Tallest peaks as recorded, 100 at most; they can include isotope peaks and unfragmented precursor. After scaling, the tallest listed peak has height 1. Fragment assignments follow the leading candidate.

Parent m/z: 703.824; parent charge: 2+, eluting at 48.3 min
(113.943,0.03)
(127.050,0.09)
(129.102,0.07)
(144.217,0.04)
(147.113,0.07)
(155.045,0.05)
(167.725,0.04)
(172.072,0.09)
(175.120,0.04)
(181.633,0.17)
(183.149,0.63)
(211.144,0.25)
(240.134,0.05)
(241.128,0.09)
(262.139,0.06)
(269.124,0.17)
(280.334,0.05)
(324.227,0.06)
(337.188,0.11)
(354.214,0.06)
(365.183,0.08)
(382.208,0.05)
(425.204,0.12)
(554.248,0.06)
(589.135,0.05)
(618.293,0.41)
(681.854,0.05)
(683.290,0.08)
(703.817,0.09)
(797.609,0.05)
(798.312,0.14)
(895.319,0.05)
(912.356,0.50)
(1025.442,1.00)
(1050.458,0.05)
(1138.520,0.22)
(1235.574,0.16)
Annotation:
129.102: y1-H2O
147.113: y1
155.045: b2-NH3
172.072: b2
183.149: int. PI-CO
211.144: int. PI
241.128: a3
262.139: y2
269.124: b3
324.227: int. PIL
354.214: a4
365.183: b4-NH3
382.208: b4
425.204: y3
554.248: y4
618.293: y10++
683.290: y5
798.312: y6
912.356: y7
1025.442: y8
1138.520: y9
1235.574: y10
Candidate: GNPILNDEEYDK
Confidence: 99%
Molecular formula: C60H91N15O24
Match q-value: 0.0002
Precursor neutral mass: 1405.633 Da
Cleavage: one end was not made by the enzyme
Order not shown by the fragments: G1-N2

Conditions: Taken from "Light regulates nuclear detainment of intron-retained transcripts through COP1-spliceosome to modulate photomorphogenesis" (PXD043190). Taxonomy: Arabidopsis thaliana. The sample: genotype: DCS2 overexpression (YFP tag); treatment: immunoprecipitation bait DCS2 (YFP tag). The peptides come from proteins digested with trypsin. Instrument: Orbitrap Fusion (fragmentation by HCD).